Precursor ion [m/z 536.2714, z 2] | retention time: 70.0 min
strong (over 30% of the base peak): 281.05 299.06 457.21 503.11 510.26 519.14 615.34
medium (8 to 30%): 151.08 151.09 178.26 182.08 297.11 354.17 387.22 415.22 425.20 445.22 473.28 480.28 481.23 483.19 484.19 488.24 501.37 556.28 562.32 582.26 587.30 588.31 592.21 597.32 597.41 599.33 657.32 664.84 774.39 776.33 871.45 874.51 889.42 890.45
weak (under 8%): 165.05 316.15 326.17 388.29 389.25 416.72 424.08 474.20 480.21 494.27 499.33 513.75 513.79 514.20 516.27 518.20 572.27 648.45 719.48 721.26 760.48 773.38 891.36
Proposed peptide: SEVVTVFQY
Probability correct: 99%
Mods: none | Theoretical neutral mass: 1070.5284 Da | Bonds covered: 5 of 8 | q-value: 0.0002 | Source protein: Rho family-interacting cell polarization regulator 2 (RIPOR2, Q9Y4F9) | Residues: 879-887 | Protein's organism: Homo sapiens | Residues whose order the peaks leave open: S1-V3, F7-Q8
Peak identities: 182.08: y(1), 316.15: b(3), 387.22: a(4), 415.22: b(4), 457.21: y(3), 516.27: b(5), 556.28: y(4), 597.32: b(6)-H2O, 615.34: b(6), 657.32: y(5)
Probably mixed in: GTISEVWDY (2+), giving 297.11: y(2), 483.19: y(3), 488.24: b(5), 582.26: y(4), 587.30: b(6), 773.38: b(7)

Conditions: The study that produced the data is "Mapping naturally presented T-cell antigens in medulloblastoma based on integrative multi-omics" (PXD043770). organism=Homo sapiens. Conditions of this sample: material: brain tumor tissue; clinical group: medulloblastoma; extract: HLA class I immunoprecipitation (W6/32). No protease was added before measurement. Peptides were fragmented with CID and the spectra were recorded on Orbitrap Fusion Lumos.